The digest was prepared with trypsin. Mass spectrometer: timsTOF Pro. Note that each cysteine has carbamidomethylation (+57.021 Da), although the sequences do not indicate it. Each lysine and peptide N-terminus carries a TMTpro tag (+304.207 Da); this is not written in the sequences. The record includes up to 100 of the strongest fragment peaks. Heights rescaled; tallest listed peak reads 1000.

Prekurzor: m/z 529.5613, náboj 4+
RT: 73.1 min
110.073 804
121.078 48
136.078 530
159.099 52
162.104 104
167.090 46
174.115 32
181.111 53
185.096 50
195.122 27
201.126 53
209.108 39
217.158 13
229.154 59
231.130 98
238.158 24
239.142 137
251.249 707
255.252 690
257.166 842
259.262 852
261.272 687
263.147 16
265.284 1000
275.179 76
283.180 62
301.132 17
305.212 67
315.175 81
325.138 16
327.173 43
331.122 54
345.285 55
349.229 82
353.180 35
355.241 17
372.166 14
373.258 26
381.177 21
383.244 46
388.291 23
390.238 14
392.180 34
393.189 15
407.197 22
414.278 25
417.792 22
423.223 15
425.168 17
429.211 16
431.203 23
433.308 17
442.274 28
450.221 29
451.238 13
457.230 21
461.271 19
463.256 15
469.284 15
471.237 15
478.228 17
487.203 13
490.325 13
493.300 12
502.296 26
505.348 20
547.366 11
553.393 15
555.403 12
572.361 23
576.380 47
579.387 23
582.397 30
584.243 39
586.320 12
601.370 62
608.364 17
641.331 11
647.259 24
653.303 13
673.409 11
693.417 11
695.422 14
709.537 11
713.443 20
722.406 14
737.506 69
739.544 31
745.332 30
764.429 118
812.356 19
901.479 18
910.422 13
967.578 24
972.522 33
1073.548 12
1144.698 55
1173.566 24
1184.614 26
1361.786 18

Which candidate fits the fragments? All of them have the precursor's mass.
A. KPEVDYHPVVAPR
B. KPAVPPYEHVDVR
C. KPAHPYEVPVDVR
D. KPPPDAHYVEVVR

Candidate D.

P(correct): 0.99
Annotated peaks:
  373.258 y3
  502.296 y4
  601.370 y5
  764.429 y6
  901.479 y7
  972.522 y8
  1184.614 y10
  641.331 y11(2+)
  737.506 b1
  417.792 b2(2+)
  572.361 b5(2+)
  110.073 immonium H
  136.078 immonium Y
  305.212 tag ion